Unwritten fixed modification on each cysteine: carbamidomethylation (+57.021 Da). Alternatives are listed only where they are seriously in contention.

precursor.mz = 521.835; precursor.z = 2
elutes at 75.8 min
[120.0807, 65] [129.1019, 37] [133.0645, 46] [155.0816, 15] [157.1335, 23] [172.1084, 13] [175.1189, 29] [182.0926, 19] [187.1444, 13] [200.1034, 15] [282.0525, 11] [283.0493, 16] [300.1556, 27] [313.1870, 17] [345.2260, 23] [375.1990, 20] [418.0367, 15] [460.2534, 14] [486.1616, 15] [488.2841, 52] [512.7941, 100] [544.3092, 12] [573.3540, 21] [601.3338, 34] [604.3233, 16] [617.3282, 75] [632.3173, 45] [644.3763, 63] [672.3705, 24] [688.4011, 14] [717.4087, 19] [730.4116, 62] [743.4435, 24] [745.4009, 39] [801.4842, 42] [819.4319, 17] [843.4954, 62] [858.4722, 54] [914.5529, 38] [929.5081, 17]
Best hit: KLLDVSVLR - 90%
Monoisotopic mass: 1041.6546 Da; Intensity explained: 10%; Cleavages seen: 4 of 8; Protein: GDP-L-fucose synthase (epiA, P71791); Location: 284-292; Stretches of unproven order: D4-L8
Fragment ions: 175.1189 -> y1 | 688.4011 -> y6 | 801.4842 -> y7 | 914.5529 -> y8
Likely co-fragmented peptide: LADVALDIGR, 2+, precursor 521.80. Ions: 300.1556 -> b3 | 345.2260 -> y3 | 460.2534 -> y4 | 644.3763 -> y6 | 743.4435 -> y7 | 858.4722 -> y8 | 929.5081 -> y9

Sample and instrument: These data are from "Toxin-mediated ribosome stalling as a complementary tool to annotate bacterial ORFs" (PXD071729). Source species: Mycobacterium tuberculosis H37Rv. Cleaved with trypsin. The instrument was Orbitrap Eclipse.